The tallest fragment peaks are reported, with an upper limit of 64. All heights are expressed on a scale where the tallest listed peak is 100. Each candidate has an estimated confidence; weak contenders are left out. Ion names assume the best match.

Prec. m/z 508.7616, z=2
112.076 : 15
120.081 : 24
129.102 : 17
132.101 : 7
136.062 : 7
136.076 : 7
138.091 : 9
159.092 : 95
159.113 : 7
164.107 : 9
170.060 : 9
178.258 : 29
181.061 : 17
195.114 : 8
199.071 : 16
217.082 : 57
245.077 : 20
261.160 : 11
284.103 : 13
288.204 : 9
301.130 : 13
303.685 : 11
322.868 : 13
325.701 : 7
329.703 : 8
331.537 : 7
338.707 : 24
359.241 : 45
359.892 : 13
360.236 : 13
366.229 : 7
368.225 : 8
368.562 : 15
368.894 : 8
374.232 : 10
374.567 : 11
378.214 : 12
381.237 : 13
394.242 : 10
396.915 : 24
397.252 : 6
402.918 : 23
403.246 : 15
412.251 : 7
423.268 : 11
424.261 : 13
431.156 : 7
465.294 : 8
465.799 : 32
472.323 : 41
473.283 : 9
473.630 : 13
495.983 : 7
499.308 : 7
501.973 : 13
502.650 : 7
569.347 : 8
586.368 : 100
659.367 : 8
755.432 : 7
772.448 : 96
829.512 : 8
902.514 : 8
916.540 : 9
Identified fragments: 132.101 -> y1+ | 288.204 -> y2+ | 359.241 -> y3+ | 472.323 -> y4+ | 586.368 -> y5+ | 772.448 -> y6+ | 245.077 -> b2+ | 431.156 -> b3+ | 569.347 -> y5-NH3+ | 378.214 -> y6-NH3++ | 217.082 -> a2+ | 301.130 -> internal WN | 159.092 -> imm. W
Rank 1: DEWNIARL (0.99)
Modifications: none; Formula: C45H69N13O14; Monoisotopic mass: 1015.5087 Da; Explained intensity: 46%; Bonds covered: 6 of 7; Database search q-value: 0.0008

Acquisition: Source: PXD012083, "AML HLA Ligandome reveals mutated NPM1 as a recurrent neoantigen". Sample organism: Homo sapiens. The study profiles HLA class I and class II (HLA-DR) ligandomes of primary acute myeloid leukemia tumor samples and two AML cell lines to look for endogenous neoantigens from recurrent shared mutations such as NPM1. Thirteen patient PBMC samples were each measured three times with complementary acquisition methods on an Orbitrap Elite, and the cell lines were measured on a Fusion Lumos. The sample: clinical group: acute myeloid leukemia; extract: HLA-bound peptides (immunoprecipitation). Prep note: protease digestion skipped. Fragmentation = HCD.